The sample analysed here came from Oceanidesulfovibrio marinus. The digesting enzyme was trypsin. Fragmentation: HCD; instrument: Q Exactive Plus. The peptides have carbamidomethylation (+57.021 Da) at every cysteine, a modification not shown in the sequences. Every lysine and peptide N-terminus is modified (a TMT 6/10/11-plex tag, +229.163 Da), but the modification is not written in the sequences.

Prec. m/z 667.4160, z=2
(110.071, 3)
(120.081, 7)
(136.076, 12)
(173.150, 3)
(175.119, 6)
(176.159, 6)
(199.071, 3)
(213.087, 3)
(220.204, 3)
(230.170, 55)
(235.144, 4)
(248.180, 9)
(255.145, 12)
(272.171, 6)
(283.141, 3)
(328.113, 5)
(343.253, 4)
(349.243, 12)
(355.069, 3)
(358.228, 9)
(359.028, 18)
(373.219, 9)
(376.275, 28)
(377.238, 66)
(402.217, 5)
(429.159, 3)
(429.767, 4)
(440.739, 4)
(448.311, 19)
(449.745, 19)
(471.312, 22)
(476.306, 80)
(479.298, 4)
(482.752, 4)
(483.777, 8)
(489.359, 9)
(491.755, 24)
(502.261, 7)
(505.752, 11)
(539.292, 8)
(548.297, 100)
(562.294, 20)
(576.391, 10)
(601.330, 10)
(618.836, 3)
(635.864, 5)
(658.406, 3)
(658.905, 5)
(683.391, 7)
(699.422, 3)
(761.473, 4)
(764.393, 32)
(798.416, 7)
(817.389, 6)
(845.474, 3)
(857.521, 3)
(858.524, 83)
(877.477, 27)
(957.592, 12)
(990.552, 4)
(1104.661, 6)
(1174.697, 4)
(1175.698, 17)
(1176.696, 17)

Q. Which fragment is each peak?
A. 376.275 (y1 +K) | 489.359 (y2 +L) | 576.391 (y3 +S) | 761.473 (y5 +GQ) | 858.524 (y6 +P) | 429.767 (y6²⁺) | 957.592 (y7 +V) | 479.298 (y7²⁺) | 377.238 (b1 +F) | 476.306 (b2 +V) | 845.474 (b6) | 349.243 (a1) | 448.311 (a2) | 658.406 (p-H2O²⁺) | 658.905 (p-NH3²⁺) | 283.141 (int(PGQ)) | 120.081 (immonium F) | 230.170 (whole tag)

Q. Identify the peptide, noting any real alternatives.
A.
1) FVPGQSLK	high, 99%

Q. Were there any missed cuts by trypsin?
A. Zero.

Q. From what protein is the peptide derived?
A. Flippase-like domain-containing protein (DQK91_09335, A0A6P1ZJH4), residues 174 to 181.

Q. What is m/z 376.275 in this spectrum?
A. Peak at m/z 376.275, assigned y1: the last residue (K), charge 1+.

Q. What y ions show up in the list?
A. y1, y2, y3, y5, y6 and y7.